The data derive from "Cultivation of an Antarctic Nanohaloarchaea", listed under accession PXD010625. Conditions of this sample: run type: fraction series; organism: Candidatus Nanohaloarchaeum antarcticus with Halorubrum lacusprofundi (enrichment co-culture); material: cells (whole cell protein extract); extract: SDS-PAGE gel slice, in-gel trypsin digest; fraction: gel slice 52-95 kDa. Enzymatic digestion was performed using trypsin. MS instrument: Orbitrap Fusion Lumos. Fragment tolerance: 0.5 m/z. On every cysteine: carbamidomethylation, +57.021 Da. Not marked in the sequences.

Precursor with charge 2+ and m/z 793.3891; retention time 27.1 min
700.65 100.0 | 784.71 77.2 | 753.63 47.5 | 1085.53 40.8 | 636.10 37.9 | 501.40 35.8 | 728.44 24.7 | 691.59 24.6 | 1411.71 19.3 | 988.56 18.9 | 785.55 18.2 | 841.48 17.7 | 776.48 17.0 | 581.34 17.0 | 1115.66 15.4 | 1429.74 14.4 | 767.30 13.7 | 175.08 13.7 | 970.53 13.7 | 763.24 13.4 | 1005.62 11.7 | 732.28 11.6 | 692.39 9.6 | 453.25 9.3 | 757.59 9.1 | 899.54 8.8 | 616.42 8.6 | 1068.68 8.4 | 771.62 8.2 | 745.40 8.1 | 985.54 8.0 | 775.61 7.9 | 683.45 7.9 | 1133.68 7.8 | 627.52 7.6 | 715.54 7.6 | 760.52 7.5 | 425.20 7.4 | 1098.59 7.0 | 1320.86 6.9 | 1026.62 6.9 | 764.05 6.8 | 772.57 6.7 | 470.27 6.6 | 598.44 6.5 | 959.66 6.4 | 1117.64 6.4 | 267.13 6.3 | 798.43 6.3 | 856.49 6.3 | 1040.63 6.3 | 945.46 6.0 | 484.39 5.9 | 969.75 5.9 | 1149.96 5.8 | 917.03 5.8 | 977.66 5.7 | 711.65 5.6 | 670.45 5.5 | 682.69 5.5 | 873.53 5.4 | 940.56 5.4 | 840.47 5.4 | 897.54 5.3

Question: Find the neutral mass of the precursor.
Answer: (m/z − 1.00728) × 2 = 1584.764 Da.

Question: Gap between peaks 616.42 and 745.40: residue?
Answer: The peaks are 128.98 apart, matching glutamate (E) with residue mass 129.04.

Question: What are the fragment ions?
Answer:
y_11 2+ 700.65
p-H2O 2+ 784.71
b_9 1085.53
y_10 2+ 636.10
y_4 501.40
b_6 or y_6-NH3 728.44
y_11-H2O 2+ 691.59
b_12 1411.71
y_8-NH3 988.56
b_7 841.48
b_5 581.34
y_9-H2O 1115.66
y_1 175.08
b_8 970.53
y_8 1005.62
b_4 453.25
y_5 616.42
y_6 745.40
y_9 1133.68
a_4 425.20
y_5-H2O 598.44
y_4-NH3 484.39
y_7-H2O 840.47

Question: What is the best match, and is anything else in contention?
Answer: ADEHQFIEDGLRR (99%)

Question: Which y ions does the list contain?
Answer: y1, y4, y5, y6, y8, y9, y10 and y11.

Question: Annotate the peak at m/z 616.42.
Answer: The m/z 616.42 peak is y_5, meaning the last 5 residues (DGLRR), charge 1+.

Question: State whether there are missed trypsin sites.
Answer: Yes: after R12 (1 in all).